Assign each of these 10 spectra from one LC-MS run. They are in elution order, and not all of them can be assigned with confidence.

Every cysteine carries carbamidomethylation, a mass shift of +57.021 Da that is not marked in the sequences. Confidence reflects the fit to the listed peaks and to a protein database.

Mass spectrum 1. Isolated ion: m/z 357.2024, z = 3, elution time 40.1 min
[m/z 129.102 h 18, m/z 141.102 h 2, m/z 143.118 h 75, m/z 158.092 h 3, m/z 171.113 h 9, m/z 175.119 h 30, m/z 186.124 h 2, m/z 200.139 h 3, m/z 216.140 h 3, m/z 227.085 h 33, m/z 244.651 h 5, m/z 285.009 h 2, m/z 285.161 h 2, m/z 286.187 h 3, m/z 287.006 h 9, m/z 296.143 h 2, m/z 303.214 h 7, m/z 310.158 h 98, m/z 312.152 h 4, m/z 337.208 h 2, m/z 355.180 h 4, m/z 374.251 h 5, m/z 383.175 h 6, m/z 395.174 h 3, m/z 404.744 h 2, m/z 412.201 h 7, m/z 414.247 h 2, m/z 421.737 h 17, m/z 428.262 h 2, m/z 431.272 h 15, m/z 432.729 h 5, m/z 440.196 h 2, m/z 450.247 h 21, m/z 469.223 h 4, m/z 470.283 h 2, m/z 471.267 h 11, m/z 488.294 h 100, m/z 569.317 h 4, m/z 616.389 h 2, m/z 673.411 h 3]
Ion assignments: 175.119 (y1), 303.214 (y2), 374.251 (y3), 431.272 (y4), 216.140 (y4^2), 488.294 (y5), 244.651 (y5^2), 421.737 (y6^2), 450.247 (y7^2), 171.113 (b2), 158.092 (y1-NH3), 286.187 (y2-NH3), 414.247 (y4-NH3), 471.267 (y5-NH3), 143.118 (a2), 200.139 (a3), 412.201 (internal GK(bio)), 469.223 (internal GK(bio)G)
What it could be:
1) GLGK(bio)GGAKR	0.90
Modified residues: biotinylation on K4
Monoisotopic mass: 1068.5862 Da
Bond coverage: 7 of 8
Measured neutral mass: 1068.585 Da
Order taken from the database: G1-L2

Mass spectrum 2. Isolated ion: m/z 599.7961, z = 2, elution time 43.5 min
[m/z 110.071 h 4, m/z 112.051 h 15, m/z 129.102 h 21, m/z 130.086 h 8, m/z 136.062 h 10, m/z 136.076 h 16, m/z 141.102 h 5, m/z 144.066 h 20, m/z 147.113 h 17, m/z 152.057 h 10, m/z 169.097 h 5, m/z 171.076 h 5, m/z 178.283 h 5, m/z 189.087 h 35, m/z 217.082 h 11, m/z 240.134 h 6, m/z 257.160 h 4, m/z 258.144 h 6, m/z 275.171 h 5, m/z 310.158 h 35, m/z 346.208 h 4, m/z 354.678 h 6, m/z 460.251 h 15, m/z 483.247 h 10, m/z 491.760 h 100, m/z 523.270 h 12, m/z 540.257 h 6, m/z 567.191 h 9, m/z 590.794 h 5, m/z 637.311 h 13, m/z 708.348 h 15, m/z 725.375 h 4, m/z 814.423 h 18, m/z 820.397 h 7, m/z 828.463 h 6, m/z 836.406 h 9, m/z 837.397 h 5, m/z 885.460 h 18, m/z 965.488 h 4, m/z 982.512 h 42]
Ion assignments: 147.113 (y1), 275.171 (y2), 346.208 (y3), 460.251 (y4), 814.423 (y5), 885.460 (y6), 982.512 (y7), 491.760 (y7^2), 217.082 (b2), 129.102 (y1-H2O), 130.086 (y1-NH3), 257.160 (y2-H2O), 258.144 (y2-NH3), 965.488 (y7-NH3), 483.247 (y7-NH3^2), 189.087 (a2), 590.794 (p-H2O^2), 141.102 (internal PA-CO), 169.097 (internal PA), 523.270 (internal PAK(bio)), 540.257 (internal AK(bio)N), 637.311 (internal PAK(bio)N), 708.348 (internal PAK(bio)NA), 836.406 (internal PAK(bio)NAQ)
What it could be:
1) DTPAK(bio)NAQK	0.90
Modified residues: biotinylation on K5
Monoisotopic mass: 1197.5812 Da
Bond coverage: 7 of 8
Measured neutral mass: 1197.578 Da
Order taken from the database: D1-T2

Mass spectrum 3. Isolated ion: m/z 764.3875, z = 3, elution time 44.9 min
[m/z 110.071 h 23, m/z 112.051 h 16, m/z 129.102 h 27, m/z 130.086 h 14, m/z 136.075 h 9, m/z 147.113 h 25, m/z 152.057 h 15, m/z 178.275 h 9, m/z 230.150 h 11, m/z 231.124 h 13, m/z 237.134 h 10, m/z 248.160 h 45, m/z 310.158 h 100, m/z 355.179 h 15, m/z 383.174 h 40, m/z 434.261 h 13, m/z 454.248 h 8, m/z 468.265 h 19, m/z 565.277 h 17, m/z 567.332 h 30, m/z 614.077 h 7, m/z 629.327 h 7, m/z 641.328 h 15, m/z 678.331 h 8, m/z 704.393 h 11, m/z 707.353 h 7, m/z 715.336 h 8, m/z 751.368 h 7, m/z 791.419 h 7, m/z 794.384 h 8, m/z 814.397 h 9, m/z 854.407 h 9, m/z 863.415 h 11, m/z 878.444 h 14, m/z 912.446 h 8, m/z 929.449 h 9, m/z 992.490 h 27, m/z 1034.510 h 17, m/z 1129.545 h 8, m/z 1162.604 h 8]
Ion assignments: 147.113 (y1), 248.160 (y2), 434.261 (y4), 678.331 (y6), 878.444 (y8), 992.490 (y9), 1129.545 (y10), 565.277 (y10^2), 629.327 (y11^2), 794.384 (y15^2), 912.446 (y17^2), 468.265 (b2), 567.332 (b3), 704.393 (b4), 791.419 (b5), 1034.510 (b8), 1162.604 (b9), 707.353 (b11^2), 929.449 (b15^2), 129.102 (y1-H2O), 130.086 (y1-NH3), 230.150 (y2-H2O), 854.407 (y16-NH3^2), 641.328 (b10-H2O^2), 863.415 (b14-NH3^2), 237.134 (internal VH), 454.248 (internal K(bio)V), 110.071 (imm. H)
What it could be:
1) IK(bio)VHSAGDKHNSIEDSVTK	0.90
Modified residues: biotinylation on K2
Monoisotopic mass: 2290.1376 Da
Bond coverage: 12 of 18
Measured neutral mass: 2290.141 Da
Order taken from the database: I1-K2, A6-D8, S12-I13, E14-D15, S16-V17

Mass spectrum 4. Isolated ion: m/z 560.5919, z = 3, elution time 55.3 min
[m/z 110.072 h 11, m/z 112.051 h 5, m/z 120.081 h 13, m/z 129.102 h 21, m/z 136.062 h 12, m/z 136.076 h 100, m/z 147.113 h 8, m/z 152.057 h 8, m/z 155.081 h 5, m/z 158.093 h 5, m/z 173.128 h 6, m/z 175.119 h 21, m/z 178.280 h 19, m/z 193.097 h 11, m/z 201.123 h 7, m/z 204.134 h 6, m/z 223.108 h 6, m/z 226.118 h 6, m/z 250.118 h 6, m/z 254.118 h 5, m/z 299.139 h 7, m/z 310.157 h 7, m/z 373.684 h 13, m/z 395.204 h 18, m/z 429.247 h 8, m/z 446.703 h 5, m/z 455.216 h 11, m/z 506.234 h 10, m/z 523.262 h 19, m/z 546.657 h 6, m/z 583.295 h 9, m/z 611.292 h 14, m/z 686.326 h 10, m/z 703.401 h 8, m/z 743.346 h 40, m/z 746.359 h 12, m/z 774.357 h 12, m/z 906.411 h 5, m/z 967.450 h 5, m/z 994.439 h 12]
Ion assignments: 175.119 (y1), 395.204 (y3), 523.262 (y4), 686.326 (y5), 743.346 (y6), 906.411 (y7), 611.292 (b4), 774.357 (b5), 994.439 (b7), 158.093 (y1-NH3), 506.234 (y4-NH3), 299.139 (a2), 583.295 (a4), 746.359 (a5), 136.076 (imm. Y)
What it could be:
1) YYR(me)NYYGYQGYR	0.85
Modified residues: methylation on R3
Monoisotopic mass: 1678.7528 Da
Bond coverage: 7 of 11
Measured neutral mass: 1678.754 Da
Order taken from the database: Y1-N4, G10-Y11

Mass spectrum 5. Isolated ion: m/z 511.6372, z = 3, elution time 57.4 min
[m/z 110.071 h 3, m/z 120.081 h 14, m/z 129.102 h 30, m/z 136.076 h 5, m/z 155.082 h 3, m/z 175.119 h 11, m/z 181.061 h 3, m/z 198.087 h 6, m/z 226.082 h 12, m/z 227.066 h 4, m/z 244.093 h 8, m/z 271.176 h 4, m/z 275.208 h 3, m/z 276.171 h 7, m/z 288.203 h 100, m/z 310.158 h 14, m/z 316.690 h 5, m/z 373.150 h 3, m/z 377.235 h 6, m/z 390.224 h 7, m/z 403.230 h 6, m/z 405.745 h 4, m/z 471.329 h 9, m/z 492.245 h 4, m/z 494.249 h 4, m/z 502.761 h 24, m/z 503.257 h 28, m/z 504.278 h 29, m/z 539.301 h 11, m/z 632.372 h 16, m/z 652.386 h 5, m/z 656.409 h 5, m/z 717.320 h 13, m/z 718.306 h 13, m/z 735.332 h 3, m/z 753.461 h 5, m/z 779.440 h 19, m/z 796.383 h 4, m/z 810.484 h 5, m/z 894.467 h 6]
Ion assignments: 275.208 (y2), 471.329 (y4), 656.409 (y6), 753.461 (y7), 377.235 (y7^2), 810.484 (y8), 405.745 (y8^2), 539.301 (b3), 652.386 (b4), 129.102 (y1-H2O)
What it could be:
1) K(bio)LALAGPGQPVKK	0.40
Measured neutral mass: 1531.890 Da

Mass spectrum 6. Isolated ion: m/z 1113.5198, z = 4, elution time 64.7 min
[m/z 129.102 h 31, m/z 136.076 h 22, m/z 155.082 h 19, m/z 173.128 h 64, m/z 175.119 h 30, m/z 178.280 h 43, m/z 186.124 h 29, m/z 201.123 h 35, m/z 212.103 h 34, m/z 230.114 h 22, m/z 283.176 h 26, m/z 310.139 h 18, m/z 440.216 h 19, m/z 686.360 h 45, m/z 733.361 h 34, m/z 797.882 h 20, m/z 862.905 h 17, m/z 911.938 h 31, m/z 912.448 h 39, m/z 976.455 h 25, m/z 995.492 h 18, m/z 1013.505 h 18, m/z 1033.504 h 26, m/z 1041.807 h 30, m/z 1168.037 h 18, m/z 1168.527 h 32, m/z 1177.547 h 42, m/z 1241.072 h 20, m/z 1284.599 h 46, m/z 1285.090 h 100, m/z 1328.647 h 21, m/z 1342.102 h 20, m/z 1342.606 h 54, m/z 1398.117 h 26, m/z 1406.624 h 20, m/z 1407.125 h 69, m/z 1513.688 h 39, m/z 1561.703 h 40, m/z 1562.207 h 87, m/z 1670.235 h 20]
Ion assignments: 175.119 (y1), 733.361 (y12^2), 797.882 (y13^2), 911.938 (y15^2), 976.455 (y16^2), 1241.072 (y20^2), 1284.599 (y21^2), 1342.102 (y22^2), 1406.624 (y23^2), 1561.703 (y27^2), 201.123 (b2), 686.360 (b6), 912.448 (b8), 1013.505 (b9), 1328.647 (b12), 1168.037 (y19-H2O^2), 1168.527 (y19-NH3^2), 1398.117 (y23-NH3^2), 995.492 (b9-H2O), 173.128 (a2), 155.082 (internal PG), 186.124 (internal GK), 212.103 (internal NP), 440.216 (internal PGGVE), 1285.090 (y21^2+i), 1342.606 (y22^2+i), 1407.125 (y23^2+i), 1562.207 (y27^2+i)
What it could be:
1) SLGKWNPETVESPGGVEDSQQCLEVEEGPEREQHQESLR at M+1	0.85
Modified residues: only the fixed ones
Monoisotopic mass: 4449.0415 Da
Bond coverage: 14 of 38
Measured neutral mass: 4450.050 Da (M+1 peak)
Order taken from the database: S1-L2, G3-N6, P7-E8, V10-S12, P13-V16, Q20-L23, V25-E26, G28-L38

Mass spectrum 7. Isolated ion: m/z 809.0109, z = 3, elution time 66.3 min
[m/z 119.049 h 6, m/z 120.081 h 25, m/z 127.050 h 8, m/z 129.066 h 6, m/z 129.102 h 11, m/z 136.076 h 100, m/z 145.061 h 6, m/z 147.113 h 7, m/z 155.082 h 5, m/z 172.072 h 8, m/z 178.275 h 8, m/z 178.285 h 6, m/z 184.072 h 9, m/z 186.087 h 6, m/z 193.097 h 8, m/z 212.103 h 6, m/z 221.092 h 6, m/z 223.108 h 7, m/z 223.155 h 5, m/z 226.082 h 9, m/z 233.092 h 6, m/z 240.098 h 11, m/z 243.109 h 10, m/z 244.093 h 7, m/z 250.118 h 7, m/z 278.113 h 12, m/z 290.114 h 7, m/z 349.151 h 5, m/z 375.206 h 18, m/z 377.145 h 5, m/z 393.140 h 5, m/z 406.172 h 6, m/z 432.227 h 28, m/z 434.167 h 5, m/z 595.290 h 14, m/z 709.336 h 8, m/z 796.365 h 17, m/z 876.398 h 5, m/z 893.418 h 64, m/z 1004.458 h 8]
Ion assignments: 147.113 (y1), 375.206 (y3), 432.227 (y4), 595.290 (y5), 709.336 (y6), 796.365 (y7), 893.418 (y8), 145.061 (b2), 129.102 (y1-H2O), 876.398 (y8-NH3), 1004.458 (y9-NH3), 127.050 (b2-H2O), 184.072 (b3-H2O), 434.167 (b5-H2O), 155.082 (internal GP), 172.072 (internal GN), 193.097 (internal YG-CO), 221.092 (internal YG), 243.109 (internal NQ), 250.118 (internal YN-CO), 278.113 (internal YN), 377.145 (internal NDF), 393.140 (internal YND), 406.172 (internal YNQ), 120.081 (imm. F), 136.076 (imm. Y)
What it could be:
1) GSGSYNDFGNYNQQPSNYGPMK	0.90
Modified residues: none
Monoisotopic mass: 2424.0077 Da
Bond coverage: 8 of 21
Measured neutral mass: 2424.011 Da
Order taken from the database: G1-S2, G3-Q14, P20-M21

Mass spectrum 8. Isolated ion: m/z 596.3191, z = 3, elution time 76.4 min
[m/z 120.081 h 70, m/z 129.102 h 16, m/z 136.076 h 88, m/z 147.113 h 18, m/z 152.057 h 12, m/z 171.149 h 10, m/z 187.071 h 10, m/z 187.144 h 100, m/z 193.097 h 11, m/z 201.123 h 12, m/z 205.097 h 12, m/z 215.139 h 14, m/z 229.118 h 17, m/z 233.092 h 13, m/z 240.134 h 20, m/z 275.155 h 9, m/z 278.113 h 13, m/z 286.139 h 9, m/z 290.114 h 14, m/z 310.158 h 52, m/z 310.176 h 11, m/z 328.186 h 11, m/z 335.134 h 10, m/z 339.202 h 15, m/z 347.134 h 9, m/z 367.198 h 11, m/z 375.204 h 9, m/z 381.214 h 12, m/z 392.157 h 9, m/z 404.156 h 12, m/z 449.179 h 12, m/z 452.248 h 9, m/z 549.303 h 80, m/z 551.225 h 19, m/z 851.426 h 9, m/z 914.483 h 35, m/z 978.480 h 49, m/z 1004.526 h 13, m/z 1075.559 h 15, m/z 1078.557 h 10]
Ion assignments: 147.113 (y1), 310.176 (y2), 381.214 (y3), 452.248 (y4), 549.303 (y5), 275.155 (y5^2), 1004.526 (y7), 1075.559 (y8), 187.071 (b2), 286.139 (b3), 129.102 (y1-H2O), 367.198 (b4-H2O), 240.134 (internal PAA), 328.186 (internal VVE), 136.076 (imm. Y)
What it could be:
1) EGVVVEVATK(bio)PAAYK	0.85
Modified residues: biotinylation on K10
Monoisotopic mass: 1785.9335 Da
Bond coverage: 9 of 14
Measured neutral mass: 1785.935 Da
Order taken from the database: E1-G2, V4-V7, T9-K10

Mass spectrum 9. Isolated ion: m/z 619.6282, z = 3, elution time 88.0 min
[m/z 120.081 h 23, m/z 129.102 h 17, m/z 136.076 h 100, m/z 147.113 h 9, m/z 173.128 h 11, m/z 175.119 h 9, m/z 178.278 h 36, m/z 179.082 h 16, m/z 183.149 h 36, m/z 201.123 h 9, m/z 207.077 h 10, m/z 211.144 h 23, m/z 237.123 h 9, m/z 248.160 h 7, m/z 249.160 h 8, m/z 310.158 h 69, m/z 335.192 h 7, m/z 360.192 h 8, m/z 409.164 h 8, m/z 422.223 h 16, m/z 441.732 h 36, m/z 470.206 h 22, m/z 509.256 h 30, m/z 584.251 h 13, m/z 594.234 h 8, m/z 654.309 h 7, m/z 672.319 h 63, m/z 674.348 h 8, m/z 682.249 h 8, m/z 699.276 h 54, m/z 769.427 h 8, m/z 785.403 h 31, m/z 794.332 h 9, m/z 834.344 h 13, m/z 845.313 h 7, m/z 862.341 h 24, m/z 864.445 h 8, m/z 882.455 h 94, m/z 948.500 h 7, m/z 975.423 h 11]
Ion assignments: 147.113 (y1), 248.160 (y2), 335.192 (y3), 422.223 (y4), 509.256 (y5), 672.319 (y6), 785.403 (y7), 882.455 (y8), 441.732 (y8^2), 470.206 (b2), 584.251 (b3), 699.276 (b4), 862.341 (b5), 975.423 (b6), 129.102 (y1-H2O), 654.309 (y6-H2O), 864.445 (y8-H2O), 682.249 (b4-NH3), 845.313 (b5-NH3), 834.344 (a5), 183.149 (internal LP-CO), 211.144 (internal LP), 136.076 (imm. Y)
What it could be:
1) DK(bio)NDYLPLYSSSTK	0.90
Modified residues: biotinylation on K2
Monoisotopic mass: 1855.8662 Da
Bond coverage: 12 of 13
Measured neutral mass: 1855.863 Da
Order taken from the database: D1-K2

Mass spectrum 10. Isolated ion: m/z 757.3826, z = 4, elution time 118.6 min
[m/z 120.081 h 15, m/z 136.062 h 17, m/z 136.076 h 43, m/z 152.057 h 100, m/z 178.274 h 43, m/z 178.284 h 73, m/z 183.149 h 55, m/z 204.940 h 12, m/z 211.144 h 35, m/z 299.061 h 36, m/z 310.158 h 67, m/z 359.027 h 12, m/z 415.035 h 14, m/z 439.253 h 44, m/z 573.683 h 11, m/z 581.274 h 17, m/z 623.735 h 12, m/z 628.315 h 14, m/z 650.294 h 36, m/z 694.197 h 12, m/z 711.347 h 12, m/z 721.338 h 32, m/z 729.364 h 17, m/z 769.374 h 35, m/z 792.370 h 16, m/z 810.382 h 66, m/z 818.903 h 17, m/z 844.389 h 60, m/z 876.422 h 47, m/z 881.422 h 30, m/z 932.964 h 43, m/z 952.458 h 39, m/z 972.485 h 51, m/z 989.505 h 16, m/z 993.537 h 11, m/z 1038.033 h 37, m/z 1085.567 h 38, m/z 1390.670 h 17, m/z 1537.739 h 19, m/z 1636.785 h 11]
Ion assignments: 628.315 (y5), 729.364 (y6), 844.389 (y7), 972.485 (y8), 1085.567 (y9), 1390.670 (y12), 1537.739 (y13), 769.374 (y13^2), 818.903 (y14^2), 876.422 (y15^2), 932.964 (y16^2), 989.505 (y17^2), 1038.033 (y18^2), 810.382 (b6), 881.422 (b7), 952.458 (b8), 711.347 (y6-H2O), 792.370 (b6-H2O), 183.149 (internal PL-CO), 211.144 (internal PL), 439.253 (internal PLLD), 581.274 (internal PEK(bio)), 120.081 (imm. F)
What it could be:
1) AAPEK(bio)SAAPLLDVFSSMLKDTTSQHR	0.60
Measured neutral mass: 3025.501 Da

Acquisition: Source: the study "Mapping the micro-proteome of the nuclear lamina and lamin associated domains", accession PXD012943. The sample under study is from Mus musculus. Proximity labelling (BioID with BioSITe peptide enrichment) in mouse fibroblasts maps proteins at the nuclear lamina and lamin-associated domains (LADs). Cells expressing BirA-m6A-tracer with DD-Dam-LMNB1 were grown with or without shield-1 ligand, and compared with LAP2β-BioID and BirA-m6A-tracer-only controls. Nuclei isolated, lysed in urea, trypsin digested, biotinylated peptides enriched with anti-biotin antibody (BioSITe), C18 desalted; nanoLC-MS/MS on Orbitrap Fusion Lumos, 95 min gradient, HCD. Peptides were produced with trypsin as the protease. The data were collected using HCD fragmentation.